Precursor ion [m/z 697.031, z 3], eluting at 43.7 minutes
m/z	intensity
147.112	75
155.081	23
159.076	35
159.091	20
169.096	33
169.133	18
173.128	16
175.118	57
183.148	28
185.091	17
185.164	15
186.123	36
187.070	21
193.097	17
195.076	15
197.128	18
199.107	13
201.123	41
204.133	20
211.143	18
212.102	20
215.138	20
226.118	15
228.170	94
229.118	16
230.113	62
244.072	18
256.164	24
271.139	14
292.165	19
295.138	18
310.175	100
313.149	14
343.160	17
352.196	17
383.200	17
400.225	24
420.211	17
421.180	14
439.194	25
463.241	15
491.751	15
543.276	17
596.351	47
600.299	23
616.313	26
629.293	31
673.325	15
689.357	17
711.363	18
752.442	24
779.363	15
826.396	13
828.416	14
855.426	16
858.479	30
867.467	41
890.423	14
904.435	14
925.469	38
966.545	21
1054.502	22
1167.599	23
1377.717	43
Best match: (+57.02)-VVSGPGGTPIIEVDYKGESK
Chance of being right: 70%
Observed mass: 2088.071 Da
Matched peaks: a2 (228.170), y1 (147.112), y12 (1377.717), y8 (925.469), b4 (400.225), b2 (256.164), y10 (1167.599), y9 (1054.502), int. GPG (212.102), y6 (711.363), y4 (420.211), y12^2+ (689.357), b17-NH3^2+ (855.426), y8^2+ (463.241), int. PGGT (313.149), y7 (826.396)

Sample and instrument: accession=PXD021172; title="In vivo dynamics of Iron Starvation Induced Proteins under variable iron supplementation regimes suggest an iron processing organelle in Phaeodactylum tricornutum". Sampled organism(s): Phaeodactylum tricornutum. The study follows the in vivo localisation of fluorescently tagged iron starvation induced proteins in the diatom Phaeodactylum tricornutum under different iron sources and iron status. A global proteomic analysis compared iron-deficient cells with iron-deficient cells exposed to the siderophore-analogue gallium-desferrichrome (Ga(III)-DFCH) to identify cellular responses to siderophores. Conditions of this sample: material: cells. The protease here was trypsin. Tandem mass spectra were obtained on Q Exactive Plus.